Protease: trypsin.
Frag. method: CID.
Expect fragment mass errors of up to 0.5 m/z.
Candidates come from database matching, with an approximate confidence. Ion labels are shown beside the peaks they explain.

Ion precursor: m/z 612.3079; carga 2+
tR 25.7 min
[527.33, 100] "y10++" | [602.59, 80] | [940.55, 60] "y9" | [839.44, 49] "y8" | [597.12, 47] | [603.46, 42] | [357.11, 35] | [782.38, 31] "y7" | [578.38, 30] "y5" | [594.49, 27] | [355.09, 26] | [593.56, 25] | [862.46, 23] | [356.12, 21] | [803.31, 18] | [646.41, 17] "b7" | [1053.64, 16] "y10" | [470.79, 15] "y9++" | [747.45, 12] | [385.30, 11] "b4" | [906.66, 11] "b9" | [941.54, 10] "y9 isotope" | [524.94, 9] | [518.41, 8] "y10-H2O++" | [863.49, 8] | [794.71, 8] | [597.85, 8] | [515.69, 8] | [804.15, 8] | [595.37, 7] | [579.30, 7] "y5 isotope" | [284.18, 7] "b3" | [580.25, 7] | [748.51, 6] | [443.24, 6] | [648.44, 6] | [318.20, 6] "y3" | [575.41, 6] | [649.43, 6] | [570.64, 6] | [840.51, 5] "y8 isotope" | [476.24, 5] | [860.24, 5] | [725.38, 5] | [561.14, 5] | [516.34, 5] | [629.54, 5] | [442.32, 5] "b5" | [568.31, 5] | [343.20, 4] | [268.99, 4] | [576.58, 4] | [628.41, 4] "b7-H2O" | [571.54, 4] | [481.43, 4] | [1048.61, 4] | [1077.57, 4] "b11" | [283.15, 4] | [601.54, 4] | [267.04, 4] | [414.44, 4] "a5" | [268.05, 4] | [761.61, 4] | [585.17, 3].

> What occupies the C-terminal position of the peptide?
Lysine, i.e. K.

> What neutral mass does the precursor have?
That works out to 1222.601 Da: (m/z − 1.00728) × 2.

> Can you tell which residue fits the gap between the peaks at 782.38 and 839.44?
A difference of 57.06 is observed; it matches glycine (G), residue mass 57.02.

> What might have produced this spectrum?
- AVITGGM(ox)PYGNK, confident

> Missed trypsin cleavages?
Zero.